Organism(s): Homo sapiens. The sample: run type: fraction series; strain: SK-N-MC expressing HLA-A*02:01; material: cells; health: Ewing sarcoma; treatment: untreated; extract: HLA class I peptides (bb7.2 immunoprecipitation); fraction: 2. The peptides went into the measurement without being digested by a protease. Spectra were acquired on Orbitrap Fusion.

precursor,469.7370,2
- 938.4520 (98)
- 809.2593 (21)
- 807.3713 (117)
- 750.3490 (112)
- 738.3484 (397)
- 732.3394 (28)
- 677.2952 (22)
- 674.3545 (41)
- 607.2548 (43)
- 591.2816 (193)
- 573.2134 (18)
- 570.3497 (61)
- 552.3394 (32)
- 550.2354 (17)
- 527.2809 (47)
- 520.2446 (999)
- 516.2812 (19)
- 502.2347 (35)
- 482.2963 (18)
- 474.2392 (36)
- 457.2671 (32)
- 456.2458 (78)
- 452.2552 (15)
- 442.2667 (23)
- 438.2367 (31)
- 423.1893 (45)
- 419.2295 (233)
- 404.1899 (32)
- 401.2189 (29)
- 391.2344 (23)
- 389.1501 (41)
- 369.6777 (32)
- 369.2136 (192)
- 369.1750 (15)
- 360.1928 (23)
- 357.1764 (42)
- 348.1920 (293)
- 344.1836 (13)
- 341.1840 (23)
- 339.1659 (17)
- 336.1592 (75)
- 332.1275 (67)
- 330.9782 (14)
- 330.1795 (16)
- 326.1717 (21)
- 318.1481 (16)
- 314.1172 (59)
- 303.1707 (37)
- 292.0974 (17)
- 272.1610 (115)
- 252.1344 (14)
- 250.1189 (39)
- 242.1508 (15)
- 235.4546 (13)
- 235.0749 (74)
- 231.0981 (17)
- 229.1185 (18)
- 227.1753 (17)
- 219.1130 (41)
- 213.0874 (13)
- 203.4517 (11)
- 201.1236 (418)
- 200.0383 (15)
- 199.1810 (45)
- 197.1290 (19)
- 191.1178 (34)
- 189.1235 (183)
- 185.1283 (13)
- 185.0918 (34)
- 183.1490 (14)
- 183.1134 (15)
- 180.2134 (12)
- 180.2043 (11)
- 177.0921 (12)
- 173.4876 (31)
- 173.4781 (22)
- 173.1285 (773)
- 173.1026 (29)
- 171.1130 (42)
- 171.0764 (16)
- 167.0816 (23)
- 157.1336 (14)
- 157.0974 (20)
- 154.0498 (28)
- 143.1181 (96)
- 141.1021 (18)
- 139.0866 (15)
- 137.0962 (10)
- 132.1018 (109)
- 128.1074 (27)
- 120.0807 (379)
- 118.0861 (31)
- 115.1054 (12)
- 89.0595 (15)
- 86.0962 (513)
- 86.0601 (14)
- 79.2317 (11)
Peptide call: SLFAPSM[+15.9949]GL
Conf.: 99%
Could also be: none
Molecular formula: C42H67N9O13S; Calculated monoisotopic mass: 937.4579 Da; Precursor error: +1.6 ppm; From protein: mRNA decay activator protein ZFP36L1 (ZFP36L1, Q07352); Stretches of unproven order: S1-L2
Assignments:
132.10 → y1
189.12 → y2
336.16 → y3
423.19 → y4
520.24 → y5
591.28 → y6
738.35 → y7
201.12 → b2
348.19 → b3
419.23 → b4
516.28 → b5
750.35 → b7
807.37 → b8
171.11 → y2-H2O
272.16 → y3-CH4SO
318.15 → y3-H2O
456.25 → y5-CH4SO
502.23 → y5-H2O
527.28 → y6-CH4SO
674.35 → y7-CH4SO
183.11 → b2-H2O
330.18 → b3-H2O
401.22 → b4-H2O
732.34 → b7-H2O
173.13 → a2
391.23 → a4
157.10 → internal-PS-CO
167.08 → internal-PS-H2O
185.09 → internal-PS
191.12 → internal-FA-CO
219.11 → internal-FA
235.07 → internal-SM[+15.9949]
292.10 → internal-SM[+15.9949]G
314.12 → internal-PSM[+15.9949]-H2O
332.13 → internal-PSM[+15.9949]
389.15 → internal-PSM[+15.9949]G
86.10 → L/I immonium
120.08 → F immonium